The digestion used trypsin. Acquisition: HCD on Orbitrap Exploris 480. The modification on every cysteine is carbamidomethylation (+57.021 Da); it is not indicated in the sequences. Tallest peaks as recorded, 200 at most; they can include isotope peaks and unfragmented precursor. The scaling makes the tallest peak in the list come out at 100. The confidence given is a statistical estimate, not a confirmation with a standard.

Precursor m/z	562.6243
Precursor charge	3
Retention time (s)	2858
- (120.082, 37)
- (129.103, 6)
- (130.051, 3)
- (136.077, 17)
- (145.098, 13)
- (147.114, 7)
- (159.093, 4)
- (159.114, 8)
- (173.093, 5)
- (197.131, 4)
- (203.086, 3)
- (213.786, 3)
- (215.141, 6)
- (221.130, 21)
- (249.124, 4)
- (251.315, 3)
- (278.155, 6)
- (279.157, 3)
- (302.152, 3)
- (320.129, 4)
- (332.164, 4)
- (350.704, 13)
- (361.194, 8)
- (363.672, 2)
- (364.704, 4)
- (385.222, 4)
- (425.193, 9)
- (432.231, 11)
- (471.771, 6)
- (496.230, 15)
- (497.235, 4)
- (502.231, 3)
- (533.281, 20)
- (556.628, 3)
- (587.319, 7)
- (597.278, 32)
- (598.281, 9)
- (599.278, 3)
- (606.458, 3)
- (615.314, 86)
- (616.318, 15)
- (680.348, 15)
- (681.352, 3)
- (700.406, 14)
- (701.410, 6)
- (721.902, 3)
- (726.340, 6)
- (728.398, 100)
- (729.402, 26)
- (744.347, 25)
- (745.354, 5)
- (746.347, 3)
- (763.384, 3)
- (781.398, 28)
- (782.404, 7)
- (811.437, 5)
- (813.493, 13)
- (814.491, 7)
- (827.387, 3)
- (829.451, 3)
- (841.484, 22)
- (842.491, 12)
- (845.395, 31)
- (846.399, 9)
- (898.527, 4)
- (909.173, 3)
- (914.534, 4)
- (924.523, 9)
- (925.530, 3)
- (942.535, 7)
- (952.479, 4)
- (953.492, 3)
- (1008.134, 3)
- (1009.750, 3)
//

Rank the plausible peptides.
  LDRTEIITFTAM[Oxidation]MK: 0.90
  LDRTEIITFTAMM[Oxidation]K: 0.05
The fragments leave the site open.

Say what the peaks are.
- b6, 728.398
- b5, 615.314
- imm(F), 120.082
- y5, 597.278
- y7, 845.395
- y7-CH4SO, 781.398
- b6 isotope, 729.402
- y6, 744.347
- b7, 841.484
- int TF-CO, 221.130
- y5-CH4SO, 533.281
- y6-CH4SO, 680.348
- y4, 496.230
- b5 isotope, 616.318
- a6, 700.406
- int TA-CO, 145.098
- a7, 813.493
- b7 isotope, 842.491
- y4-CH4SO, 432.231
- y5 isotope, 598.281
- y7 isotope, 846.399
- y3, 425.193
- b8-H2O, 924.523
- y3-CH4SO, 361.194
- y7-CH4SO isotope, 782.404
- b10-NH3 2+, 587.319
- b8, 942.535
- a7 isotope, 814.491
- y1, 147.114
- y1-H2O, 129.103
- y2, 278.155
- a6 isotope, 701.410
- int IT, 215.141
- b8 2+, 471.771
- y6-H2O, 726.340
- y6 isotope, 745.354
- int TA, 173.093
- int IT-H2O, 197.131
- int TAM[Oxidation], 320.129
- int TF, 249.124
- b3, 385.222
- b6 2+, 364.704
- a8, 914.534
- y4 isotope, 497.235
- y6-CH4SO isotope, 681.352
- int DRTE, 502.231
- prec-H2O 3+, 556.628
- b8-H2O isotope, 925.530
- y7-H2O, 827.387
- y6-H2O 2+, 363.672

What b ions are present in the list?
b3, b5, b6, b7 and b8.

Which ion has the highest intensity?
m/z 728.398 is labelled b6, which refers to the first 6 residues (LDRTEI), charge 1+.

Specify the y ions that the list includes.
y1, y2, y3, y4, y5, y6 and y7.